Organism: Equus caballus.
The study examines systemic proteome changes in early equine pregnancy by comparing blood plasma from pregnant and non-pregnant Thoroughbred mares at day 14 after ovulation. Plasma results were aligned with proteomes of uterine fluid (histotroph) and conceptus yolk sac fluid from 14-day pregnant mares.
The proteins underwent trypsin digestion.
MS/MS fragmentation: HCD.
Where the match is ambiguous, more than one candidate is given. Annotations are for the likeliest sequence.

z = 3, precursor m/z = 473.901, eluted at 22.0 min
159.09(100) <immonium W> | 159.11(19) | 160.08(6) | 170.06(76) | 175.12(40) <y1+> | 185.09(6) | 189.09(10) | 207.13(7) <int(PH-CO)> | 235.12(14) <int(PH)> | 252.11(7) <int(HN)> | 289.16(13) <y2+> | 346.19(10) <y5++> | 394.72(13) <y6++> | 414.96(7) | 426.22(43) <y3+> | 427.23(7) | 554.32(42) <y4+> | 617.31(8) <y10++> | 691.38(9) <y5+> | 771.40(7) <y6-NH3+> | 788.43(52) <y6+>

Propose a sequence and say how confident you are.
WSEQTPHKHNR (high)

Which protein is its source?
Plasminogen (PLG, A0A9L0SQ87), residues 366 to 376.